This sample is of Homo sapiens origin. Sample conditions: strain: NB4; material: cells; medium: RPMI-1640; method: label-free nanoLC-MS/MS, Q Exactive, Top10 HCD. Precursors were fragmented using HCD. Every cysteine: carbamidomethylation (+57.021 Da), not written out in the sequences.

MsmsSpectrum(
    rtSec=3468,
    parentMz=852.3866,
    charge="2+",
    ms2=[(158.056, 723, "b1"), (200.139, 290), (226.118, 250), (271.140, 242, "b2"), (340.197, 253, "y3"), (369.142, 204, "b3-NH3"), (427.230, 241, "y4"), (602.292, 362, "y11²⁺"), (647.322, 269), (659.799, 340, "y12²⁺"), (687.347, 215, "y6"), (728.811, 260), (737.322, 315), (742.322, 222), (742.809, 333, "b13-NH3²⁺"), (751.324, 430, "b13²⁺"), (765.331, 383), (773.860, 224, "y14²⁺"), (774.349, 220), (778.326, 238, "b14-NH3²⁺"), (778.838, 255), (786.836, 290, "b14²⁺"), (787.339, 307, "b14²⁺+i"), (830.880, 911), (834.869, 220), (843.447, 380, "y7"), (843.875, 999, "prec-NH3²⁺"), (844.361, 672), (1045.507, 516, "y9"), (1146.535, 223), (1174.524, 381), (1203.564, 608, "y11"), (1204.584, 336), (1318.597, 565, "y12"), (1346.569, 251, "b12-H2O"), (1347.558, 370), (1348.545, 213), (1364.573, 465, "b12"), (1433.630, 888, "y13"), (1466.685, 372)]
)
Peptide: (carb)-NIDDGTSDRPYSHAL [99%]
Modified residues: carbamylation on the N-terminus | Formula: C70H106N22O28 | Monoisotopic mass: 1702.7547 Da | Error: +2.3 ppm | Intensity explained: 60% | Bonds covered: 11 of 14 | Protein: Large ribosomal subunit protein eL27 (RPL27, P61353) | Location: 28-42 | Neutral mass: 1702.759 Da | Order not shown by the fragments: G5-T6, S7-D8, P10-Y11